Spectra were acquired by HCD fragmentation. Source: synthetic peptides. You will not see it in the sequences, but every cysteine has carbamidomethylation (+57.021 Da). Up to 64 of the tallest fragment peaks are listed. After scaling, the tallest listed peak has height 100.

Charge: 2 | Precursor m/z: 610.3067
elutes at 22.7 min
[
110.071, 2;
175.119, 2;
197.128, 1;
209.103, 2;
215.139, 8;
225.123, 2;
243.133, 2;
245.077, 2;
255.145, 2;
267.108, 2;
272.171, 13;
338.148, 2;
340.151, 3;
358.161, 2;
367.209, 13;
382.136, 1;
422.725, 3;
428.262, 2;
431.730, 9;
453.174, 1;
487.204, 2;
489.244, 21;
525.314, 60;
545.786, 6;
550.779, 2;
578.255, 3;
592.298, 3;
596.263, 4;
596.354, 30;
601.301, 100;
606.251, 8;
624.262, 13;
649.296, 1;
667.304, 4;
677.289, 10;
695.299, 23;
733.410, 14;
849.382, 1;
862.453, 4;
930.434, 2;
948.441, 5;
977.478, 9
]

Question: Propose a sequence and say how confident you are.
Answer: EIDEHAPGVPR - 0.99

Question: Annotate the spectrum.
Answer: {"175.119": "y1 +R", "272.171": "y2 +P", "428.262": "y4 +GV", "525.314": "y5 +P", "596.354": "y6 +A", "733.410": "y7 +H", "367.209": "y7++", "862.453": "y8 +E", "431.730": "y8++", "977.478": "y9 +D", "489.244": "y9++", "545.786": "y10++ +I", "243.133": "b2 +EI", "358.161": "b3 +D", "487.204": "b4 +E", "624.262": "b5 +H", "695.299": "b6 +A", "948.441": "b9 +PGV", "255.145": "y2-NH3", "422.725": "y8-H2O++", "225.123": "b2-H2O", "340.151": "b3-H2O", "606.251": "b5-H2O", "677.289": "b6-H2O", "930.434": "b9-H2O", "215.139": "a2", "596.263": "a5", "667.304": "a6", "601.301": "p-H2O++", "197.128": "int. VP", "209.103": "int. HA", "245.077": "int. DE", "267.108": "int. EH", "338.148": "int. EHA", "382.136": "int. DEH", "453.174": "int. DEHA", "110.071": "immonium H"}

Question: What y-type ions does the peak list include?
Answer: y1, y2, y4, y5, y6, y7, y8, y9 and y10.